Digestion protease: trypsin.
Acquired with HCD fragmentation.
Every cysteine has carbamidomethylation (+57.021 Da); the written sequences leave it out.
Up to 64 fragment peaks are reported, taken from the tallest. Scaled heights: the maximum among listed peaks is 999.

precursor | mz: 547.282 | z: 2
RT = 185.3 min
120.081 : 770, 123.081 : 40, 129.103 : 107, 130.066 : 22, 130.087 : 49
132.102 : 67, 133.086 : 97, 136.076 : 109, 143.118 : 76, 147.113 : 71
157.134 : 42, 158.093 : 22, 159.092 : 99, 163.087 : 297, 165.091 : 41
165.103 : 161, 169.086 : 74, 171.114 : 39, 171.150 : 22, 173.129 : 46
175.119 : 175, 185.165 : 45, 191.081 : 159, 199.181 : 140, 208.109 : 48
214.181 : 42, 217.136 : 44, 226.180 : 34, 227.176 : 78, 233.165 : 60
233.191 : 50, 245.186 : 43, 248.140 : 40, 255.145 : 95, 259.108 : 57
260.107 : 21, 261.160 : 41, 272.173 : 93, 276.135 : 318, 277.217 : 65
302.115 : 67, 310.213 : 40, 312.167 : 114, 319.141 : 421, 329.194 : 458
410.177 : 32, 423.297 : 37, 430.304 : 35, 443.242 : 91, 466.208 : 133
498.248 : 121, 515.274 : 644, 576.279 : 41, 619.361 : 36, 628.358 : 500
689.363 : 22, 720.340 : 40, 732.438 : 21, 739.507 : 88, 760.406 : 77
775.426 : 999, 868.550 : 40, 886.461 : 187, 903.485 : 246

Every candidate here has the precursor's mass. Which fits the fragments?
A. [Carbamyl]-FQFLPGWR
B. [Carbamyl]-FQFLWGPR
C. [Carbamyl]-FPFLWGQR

(B)

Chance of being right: 99%
What each peak is:
120.08 → imm. F
158.09 → y1-17
159.09 → imm. W
163.09 → a1
175.12 → y1
191.08 → b1
233.17 → int(FL-28)
248.14 → int(QF-28)
255.15 → y2-17
261.16 → int(FL)
272.17 → y2
276.14 → int(QF)
302.12 → b2-17
312.17 → y3-17
319.14 → b2
329.19 → y3
466.21 → b3
498.25 → y4-17
515.27 → y4
628.36 → y5
775.43 → y6
886.46 → y7-17
903.49 → y7